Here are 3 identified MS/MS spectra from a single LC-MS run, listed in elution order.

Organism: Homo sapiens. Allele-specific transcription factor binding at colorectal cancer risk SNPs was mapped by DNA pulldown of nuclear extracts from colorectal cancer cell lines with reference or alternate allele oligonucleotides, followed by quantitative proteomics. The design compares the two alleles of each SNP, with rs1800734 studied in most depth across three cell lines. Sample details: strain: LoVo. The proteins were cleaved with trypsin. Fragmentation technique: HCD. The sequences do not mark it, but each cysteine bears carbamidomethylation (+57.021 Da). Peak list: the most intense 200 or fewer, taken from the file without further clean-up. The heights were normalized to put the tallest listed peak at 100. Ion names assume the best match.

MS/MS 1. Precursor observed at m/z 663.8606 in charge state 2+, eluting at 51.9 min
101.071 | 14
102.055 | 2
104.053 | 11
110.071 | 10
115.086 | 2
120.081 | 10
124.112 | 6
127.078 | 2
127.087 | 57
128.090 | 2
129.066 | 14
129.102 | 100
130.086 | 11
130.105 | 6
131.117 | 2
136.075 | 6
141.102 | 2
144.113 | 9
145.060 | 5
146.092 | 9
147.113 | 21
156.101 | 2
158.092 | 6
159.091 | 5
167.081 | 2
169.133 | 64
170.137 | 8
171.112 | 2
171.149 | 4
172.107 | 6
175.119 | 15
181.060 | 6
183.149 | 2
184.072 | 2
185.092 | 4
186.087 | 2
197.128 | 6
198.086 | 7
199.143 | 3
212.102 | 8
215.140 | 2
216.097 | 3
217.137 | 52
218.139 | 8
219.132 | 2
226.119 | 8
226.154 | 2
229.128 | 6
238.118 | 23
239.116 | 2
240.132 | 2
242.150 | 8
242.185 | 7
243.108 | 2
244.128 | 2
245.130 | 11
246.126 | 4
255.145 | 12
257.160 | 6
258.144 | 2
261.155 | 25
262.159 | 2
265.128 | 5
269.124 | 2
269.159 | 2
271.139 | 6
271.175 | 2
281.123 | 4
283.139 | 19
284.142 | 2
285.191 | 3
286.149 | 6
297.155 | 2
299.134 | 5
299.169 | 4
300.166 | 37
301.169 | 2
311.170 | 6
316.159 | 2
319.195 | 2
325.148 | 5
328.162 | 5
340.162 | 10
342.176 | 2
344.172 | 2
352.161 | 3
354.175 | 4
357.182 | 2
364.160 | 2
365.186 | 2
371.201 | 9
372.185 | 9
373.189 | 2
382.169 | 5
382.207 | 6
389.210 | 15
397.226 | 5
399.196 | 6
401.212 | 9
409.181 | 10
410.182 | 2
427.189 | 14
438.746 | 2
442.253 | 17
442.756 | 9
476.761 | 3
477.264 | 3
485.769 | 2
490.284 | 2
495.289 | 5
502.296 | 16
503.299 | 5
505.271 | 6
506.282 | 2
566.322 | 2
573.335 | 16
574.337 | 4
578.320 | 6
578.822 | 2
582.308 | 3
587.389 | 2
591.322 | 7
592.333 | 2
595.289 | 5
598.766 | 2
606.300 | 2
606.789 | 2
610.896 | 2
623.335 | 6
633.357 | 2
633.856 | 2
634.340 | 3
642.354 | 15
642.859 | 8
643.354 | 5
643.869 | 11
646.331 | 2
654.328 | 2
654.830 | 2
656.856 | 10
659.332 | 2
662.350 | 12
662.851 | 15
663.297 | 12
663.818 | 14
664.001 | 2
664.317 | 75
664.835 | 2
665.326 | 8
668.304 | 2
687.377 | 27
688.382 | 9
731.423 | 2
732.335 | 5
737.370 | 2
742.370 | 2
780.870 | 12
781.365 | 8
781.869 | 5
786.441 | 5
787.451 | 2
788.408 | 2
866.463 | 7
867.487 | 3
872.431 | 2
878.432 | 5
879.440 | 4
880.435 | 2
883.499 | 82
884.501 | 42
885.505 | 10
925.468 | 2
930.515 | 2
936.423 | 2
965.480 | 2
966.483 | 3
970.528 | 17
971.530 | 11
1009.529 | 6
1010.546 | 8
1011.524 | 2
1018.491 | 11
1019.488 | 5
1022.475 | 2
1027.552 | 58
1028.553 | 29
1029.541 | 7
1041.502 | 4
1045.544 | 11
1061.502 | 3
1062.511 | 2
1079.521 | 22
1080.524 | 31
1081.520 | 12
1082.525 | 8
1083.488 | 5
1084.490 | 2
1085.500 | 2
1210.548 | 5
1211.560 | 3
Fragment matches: 147.113 y1, 261.155 y2, 389.210 y3, 502.296 y4, 573.335 y5, 687.377 y6, 786.441 y7, 883.499 y8, 442.253 y8^2+, 970.528 y9, 485.769 y9^2+, 1027.552 y10, 578.320 y11^2+, 300.166 b3, 271.139 b6^2+, 129.102 y1-18, 130.086 y1-17, 244.128 y2-17, 371.201 y3-18, 372.185 y3-17, 866.463 y8-17, 476.761 y9-18^2+, 505.271 y10-18^2+, 283.139 b3-17, 340.162 b4-17, 427.189 b5-17, 257.160 int AKG, 299.169 int NAL, 311.170 int PVN, 382.207 int PVNA, 495.289 int PVNAL, 101.071 Q immonium, 130.105 y1-18 13C, 262.159 y2 13C, 284.142 b3-17 13C, 301.169 b3 13C, 373.189 y3-17 13C, 442.756 y8^2+ 13C, 477.264 y9-18^2+ 13C, 503.299 y4 13C, 574.337 y5 13C, 578.822 y11^2+ 13C, 688.382 y6 13C, 787.451 y7 13C, 884.501 y8 13C, 885.505 y8 13C2, 971.530 y9 13C, 1028.553 y10 13C
Rank 1: (+43.01)-GAKGSPVNALQNK
ID confidence: 95%

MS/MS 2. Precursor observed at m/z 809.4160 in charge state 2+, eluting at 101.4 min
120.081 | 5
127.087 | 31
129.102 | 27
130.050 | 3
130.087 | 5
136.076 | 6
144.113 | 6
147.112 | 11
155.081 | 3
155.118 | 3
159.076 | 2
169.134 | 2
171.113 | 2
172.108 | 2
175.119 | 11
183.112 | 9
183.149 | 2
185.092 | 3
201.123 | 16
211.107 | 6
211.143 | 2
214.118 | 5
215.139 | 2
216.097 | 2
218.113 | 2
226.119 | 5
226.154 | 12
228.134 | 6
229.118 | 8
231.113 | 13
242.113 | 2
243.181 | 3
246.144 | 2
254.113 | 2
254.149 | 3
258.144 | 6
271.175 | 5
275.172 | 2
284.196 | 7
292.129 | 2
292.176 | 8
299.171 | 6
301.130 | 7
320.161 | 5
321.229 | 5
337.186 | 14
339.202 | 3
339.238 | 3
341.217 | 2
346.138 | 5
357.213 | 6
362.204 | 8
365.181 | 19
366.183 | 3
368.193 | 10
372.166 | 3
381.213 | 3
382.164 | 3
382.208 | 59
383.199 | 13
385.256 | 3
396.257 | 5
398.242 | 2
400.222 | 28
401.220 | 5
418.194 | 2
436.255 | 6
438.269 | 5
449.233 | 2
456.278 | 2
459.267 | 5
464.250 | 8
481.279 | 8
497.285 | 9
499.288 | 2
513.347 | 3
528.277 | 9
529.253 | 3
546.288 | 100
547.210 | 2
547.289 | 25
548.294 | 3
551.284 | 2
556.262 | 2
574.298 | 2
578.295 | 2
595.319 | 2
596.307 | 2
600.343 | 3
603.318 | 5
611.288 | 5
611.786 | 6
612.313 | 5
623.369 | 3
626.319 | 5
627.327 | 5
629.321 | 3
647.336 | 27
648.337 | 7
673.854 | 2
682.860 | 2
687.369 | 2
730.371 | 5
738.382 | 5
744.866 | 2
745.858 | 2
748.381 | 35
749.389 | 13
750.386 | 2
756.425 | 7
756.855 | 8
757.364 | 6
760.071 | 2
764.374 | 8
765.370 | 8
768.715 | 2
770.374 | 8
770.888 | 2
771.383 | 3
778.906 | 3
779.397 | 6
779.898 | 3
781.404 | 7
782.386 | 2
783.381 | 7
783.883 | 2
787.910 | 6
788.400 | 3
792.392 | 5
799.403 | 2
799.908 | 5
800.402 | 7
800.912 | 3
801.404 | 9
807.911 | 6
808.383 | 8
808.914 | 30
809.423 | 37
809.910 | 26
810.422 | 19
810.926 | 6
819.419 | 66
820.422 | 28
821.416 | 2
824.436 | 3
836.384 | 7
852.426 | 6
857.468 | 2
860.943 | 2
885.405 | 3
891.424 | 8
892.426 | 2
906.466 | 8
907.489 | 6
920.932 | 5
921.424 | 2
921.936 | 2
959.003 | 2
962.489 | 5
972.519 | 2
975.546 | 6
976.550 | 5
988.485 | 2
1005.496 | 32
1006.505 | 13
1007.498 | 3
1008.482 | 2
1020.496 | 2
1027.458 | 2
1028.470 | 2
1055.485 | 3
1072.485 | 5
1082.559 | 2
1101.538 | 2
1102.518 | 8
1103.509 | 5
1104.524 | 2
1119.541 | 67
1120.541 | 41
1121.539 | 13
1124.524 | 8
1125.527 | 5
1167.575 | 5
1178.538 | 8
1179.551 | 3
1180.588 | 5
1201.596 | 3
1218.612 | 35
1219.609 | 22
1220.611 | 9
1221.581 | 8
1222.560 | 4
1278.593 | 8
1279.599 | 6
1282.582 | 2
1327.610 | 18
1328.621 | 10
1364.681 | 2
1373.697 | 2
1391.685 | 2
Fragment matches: 147.112 y1, 275.172 y2, 362.204 y3, 449.233 y4, 546.288 y5, 647.336 y6, 748.381 y7, 819.419 y8, 1005.496 y9, 1119.541 y10, 1218.612 y11, 229.118 b2, 400.222 b3, 499.288 b4, 799.403 b6, 129.102 y1-18, 130.087 y1-17, 258.144 y2-17, 528.277 y5-18, 629.321 y6-18, 730.371 y7-18, 801.404 y8-18, 1101.538 y10-18, 1102.518 y10-17, 1201.596 y11-17, 211.107 b2-18, 382.208 b3-18, 481.279 b4-18, 595.319 b5-18, 596.307 b5-17, 781.404 b6-18, 782.386 b6-17, 852.426 b7-18, 201.123 a2, 800.402 precursor-18^2+, 185.092 int PS, 214.118 int VN, 216.097 int SQ, 243.181 int VK(+43.01)-28, 271.175 int VK(+43.01), 301.130 int NW, 372.166 int NWA, 547.289 y5 13C, 548.294 y5 13C2, 648.337 y6 13C, 749.389 y7 13C, 750.386 y7 13C2, 820.422 y8 13C, 1006.505 y9 13C, 1120.541 y10 13C, 1121.539 y10 13C2, 1219.609 y11 13C, 1220.611 y11 13C2
Rank 1: EVK(+43.01)VNWATTPSSQK
ID confidence: 90%
Could also be: (+43.01)-EVKVNWATTPSSQK (10%)

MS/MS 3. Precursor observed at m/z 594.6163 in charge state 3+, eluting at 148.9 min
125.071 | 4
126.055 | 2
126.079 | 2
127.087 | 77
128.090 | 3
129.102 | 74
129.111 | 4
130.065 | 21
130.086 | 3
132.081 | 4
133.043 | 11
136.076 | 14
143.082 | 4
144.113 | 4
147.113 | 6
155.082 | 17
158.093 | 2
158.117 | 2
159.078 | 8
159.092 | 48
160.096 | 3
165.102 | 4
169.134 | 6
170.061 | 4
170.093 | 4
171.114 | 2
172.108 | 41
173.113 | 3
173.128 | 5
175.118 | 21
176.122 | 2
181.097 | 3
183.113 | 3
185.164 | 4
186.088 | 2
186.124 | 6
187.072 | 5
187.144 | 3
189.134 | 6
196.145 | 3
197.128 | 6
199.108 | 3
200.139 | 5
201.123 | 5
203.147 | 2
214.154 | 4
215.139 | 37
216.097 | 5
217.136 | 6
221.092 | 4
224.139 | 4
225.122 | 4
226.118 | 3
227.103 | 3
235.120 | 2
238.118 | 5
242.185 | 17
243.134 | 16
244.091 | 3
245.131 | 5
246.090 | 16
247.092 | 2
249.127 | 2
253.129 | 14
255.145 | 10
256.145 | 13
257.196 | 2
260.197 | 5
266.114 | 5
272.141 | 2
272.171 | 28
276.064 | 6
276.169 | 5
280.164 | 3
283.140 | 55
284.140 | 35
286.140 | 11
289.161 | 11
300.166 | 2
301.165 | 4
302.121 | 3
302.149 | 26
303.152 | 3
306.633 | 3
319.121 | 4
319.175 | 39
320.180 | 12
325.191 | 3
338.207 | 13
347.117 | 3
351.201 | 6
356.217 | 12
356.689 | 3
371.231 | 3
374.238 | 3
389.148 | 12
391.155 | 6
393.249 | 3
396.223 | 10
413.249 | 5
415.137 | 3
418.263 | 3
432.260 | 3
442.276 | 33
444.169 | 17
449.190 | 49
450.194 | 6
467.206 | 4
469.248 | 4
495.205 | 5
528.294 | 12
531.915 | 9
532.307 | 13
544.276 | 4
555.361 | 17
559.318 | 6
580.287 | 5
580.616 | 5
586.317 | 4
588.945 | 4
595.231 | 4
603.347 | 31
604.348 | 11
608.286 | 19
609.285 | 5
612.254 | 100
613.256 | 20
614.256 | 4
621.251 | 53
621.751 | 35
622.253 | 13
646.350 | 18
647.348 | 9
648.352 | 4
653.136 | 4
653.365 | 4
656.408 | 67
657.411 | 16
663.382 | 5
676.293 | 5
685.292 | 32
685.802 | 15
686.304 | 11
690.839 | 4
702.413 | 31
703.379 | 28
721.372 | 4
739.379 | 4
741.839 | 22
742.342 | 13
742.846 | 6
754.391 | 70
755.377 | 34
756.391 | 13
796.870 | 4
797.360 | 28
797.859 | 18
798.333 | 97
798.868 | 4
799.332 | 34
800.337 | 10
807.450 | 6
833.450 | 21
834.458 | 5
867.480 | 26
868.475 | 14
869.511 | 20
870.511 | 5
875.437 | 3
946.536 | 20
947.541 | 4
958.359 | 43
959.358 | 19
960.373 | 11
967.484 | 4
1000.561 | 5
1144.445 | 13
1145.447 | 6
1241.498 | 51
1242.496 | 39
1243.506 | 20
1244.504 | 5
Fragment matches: 175.118 y1, 289.161 y2, 449.190 y3, 612.254 y4, 306.633 y4^2+, 798.333 y5, 958.359 y6, 1144.445 y7, 1241.498 y8, 621.251 y8^2+, 685.292 y9^2+, 741.839 y10^2+, 172.108 b1, 300.166 b2, 413.249 b3, 158.093 y1-17, 391.155 y5-17^2+, 797.360 y11-17^2+, 283.140 b2-17, 396.223 b3-17, 807.450 b6-17, 967.484 b7-17, 144.113 a1, 272.171 a2, 588.945 precursor-17^3+, 444.169 int PWC, 133.043 C(cam) immonium, 136.076 Y immonium, 159.092 W immonium, 160.096 W immonium 13C, 173.113 b1 13C, 176.122 y1 13C, 450.194 y3 13C, 613.256 y4 13C, 614.256 y4 13C2, 621.751 y8^2+ 13C, 622.253 y8^2+ 13C2, 742.342 y10^2+ 13C, 742.846 y10^2+ 13C2, 797.859 y11-17^2+ 13C, 799.332 y5 13C, 800.337 y5 13C2, 959.358 y6 13C, 1145.447 y7 13C, 1242.496 y8 13C, 1243.506 y8 13C2, 1244.504 y8 13C3
Rank 1: (+43.01)-KQLKPWCWYCNR
ID confidence: 99%
Further peaks fit a co-eluting peptide: GEMNVTLGIPR/2 at m/z 593.81, with 187.072 b2, 442.276 y4, 555.361 y5, 656.408 y6, 1000.561 y9